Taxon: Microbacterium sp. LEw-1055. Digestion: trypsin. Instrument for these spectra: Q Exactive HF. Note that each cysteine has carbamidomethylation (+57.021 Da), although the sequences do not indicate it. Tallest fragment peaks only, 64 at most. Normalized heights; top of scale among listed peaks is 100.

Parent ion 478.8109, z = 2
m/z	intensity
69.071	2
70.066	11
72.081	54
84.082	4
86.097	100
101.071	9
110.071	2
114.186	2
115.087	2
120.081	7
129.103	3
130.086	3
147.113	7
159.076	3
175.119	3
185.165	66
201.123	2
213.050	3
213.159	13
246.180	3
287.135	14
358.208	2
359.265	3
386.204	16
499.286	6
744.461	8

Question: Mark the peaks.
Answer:
immonium V: 72.081
immonium K-NH3: 84.082
immonium L/I: 86.097
immonium Q: 101.071
y1-H2O+: 129.103
y1-NH3+: 130.086
y1+: 147.113
int(SA): 159.076
a2+: 185.165
int(IS): 201.123
b2+: 213.159
y2+: 246.180
int(SAQ): 287.135
y3+: 359.265
int(SAQV): 386.204
b5+: 499.286
y7+: 744.461

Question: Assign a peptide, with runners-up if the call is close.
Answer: {"VISAQVIVK": 0.99}

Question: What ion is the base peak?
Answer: It is immonium L/I at m/z 86.097: the immonium ion of leucine or isoleucine.